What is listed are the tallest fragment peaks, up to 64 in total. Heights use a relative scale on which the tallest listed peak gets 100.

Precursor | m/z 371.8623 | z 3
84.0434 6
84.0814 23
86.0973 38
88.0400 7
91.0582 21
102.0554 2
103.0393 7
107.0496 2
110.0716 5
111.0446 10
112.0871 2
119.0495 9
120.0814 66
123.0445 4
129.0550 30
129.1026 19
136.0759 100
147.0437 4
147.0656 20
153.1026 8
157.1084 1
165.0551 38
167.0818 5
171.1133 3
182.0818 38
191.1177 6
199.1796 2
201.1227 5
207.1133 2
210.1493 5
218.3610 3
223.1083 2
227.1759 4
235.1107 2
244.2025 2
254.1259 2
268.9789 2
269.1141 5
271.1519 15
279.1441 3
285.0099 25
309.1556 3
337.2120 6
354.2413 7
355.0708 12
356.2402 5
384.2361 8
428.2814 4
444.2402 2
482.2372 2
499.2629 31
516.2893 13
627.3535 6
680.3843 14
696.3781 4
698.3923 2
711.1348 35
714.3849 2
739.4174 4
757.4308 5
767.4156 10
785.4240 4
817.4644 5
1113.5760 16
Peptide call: RNLDKAFSY
ID confidence: confident, 99%
Also possible: n/a
Chemical formula: C50H76N14O15; Calculated monoisotopic mass: 1112.5615 Da; Precursor error: +3.2 ppm; Share of listed intensity explained: 51%; Bond coverage: 7 of 8; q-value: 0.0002; Protein: Numb-like protein (NUMBL, Q9Y6R0); Protein's organism: Homo sapiens; Observed mass: 1112.565 Da
Fragment assignments: 84.0814 [immonium K-NH3], 86.0973 [immonium L/I], 88.0400 [immonium D], 112.0871 [immonium R-NH3], 120.0814 [immonium F], 136.0759 [immonium Y], 182.0818 [y(1)], 254.1259 [b(2)-NH3], 269.1141 [y(2)], 271.1519 [b(2)], 356.2402 [a(3)], 384.2361 [b(3)], 482.2372 [b(4)-NH3], 499.2629 [b(4)], 627.3535 [b(5)], 680.3843 [b(6)-H2O], 698.3923 [b(6)], 1113.5760 [p]

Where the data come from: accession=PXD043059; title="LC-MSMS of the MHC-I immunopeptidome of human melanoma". Organism of origin: Homo sapiens. Measurement was carried out with no protease digestion. Acquired on orbitrap.